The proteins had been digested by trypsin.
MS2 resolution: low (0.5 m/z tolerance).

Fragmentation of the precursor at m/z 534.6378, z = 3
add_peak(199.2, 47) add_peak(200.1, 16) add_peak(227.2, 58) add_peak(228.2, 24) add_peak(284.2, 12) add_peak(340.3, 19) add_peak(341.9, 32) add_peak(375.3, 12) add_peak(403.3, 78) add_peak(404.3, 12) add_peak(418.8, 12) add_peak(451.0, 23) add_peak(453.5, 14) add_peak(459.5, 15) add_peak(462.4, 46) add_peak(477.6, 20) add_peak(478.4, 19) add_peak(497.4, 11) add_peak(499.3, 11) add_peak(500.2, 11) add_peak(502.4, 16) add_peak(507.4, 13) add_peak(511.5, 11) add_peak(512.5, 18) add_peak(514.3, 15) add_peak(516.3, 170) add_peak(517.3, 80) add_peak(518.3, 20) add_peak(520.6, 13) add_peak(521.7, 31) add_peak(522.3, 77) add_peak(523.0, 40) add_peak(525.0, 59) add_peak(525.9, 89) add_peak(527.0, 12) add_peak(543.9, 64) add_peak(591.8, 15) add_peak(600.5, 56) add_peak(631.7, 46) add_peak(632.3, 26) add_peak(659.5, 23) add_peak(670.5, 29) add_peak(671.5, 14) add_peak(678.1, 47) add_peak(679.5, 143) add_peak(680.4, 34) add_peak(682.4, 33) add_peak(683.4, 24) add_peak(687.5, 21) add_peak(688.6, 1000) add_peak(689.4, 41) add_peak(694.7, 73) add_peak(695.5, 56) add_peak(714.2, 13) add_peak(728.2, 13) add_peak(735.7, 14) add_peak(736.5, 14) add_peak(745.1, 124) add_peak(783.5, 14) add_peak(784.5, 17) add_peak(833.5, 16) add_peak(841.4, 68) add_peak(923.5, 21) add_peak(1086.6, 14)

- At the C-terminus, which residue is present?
  Arginine, written R.

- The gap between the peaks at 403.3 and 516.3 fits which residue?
  The gap equals 113.0 and corresponds to leucine or isoleucine (L/I), which has a residue mass of 113.1.

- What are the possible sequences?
  ILIRPENSYLIDR
Match confidence: 99%

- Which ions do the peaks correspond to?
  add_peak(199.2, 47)[a2] add_peak(200.1, 16)[none] add_peak(227.2, 58)[b2] add_peak(228.2, 24)[none] add_peak(284.2, 12)[none] add_peak(340.3, 19)[none] add_peak(341.9, 32)[none] add_peak(375.3, 12)[none] add_peak(403.3, 78)[y3] add_peak(404.3, 12)[y3 isotope] add_peak(418.8, 12)[none] add_peak(451.0, 23)[none] add_peak(453.5, 14)[none] add_peak(459.5, 15)[none] add_peak(462.4, 46)[b8 2+] add_peak(477.6, 20)[none] add_peak(478.4, 19)[none] add_peak(497.4, 11)[none] add_peak(499.3, 11)[none] add_peak(500.2, 11)[none] add_peak(502.4, 16)[none] add_peak(507.4, 13)[none] add_peak(511.5, 11)[none] add_peak(512.5, 18)[none] add_peak(514.3, 15)[none] add_peak(516.3, 170)[y4] add_peak(517.3, 80)[y4 isotope] add_peak(518.3, 20)[none] add_peak(520.6, 13)[none] add_peak(521.7, 31)[none] add_peak(522.3, 77)[none] add_peak(523.0, 40)[none] add_peak(525.0, 59)[none] add_peak(525.9, 89)[none] add_peak(527.0, 12)[none] add_peak(543.9, 64)[b9 2+] add_peak(591.8, 15)[none] add_peak(600.5, 56)[b10 2+] add_peak(631.7, 46)[none] add_peak(632.3, 26)[none] add_peak(659.5, 23)[none] add_peak(670.5, 29)[none] add_peak(671.5, 14)[none] add_peak(678.1, 47)[none] add_peak(679.5, 143)[y5] add_peak(680.4, 34)[y5 isotope] add_peak(682.4, 33)[none] add_peak(683.4, 24)[none] add_peak(687.5, 21)[none] add_peak(688.6, 1000)[y11 2+] add_peak(689.4, 41)[none] add_peak(694.7, 73)[none] add_peak(695.5, 56)[none] add_peak(714.2, 13)[none] add_peak(728.2, 13)[none] add_peak(735.7, 14)[none] add_peak(736.5, 14)[none] add_peak(745.1, 124)[y12 2+] add_peak(783.5, 14)[none] add_peak(784.5, 17)[none] add_peak(833.5, 16)[none] add_peak(841.4, 68)[none] add_peak(923.5, 21)[b8] add_peak(1086.6, 14)[none]

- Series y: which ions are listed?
  y3, y4, y5, y11 and y12.

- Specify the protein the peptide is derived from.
  Ig-like domain-containing protein (A0A8W8N426), residues 429 to 441 (not unique: other genes encoding it, 2).

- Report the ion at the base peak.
  At m/z 688.6 the ion is y11 2+, which denotes the last 11 residues (IRPENSYLIDR), charge 2+.

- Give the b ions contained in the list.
  b2, b8, b9 and b10.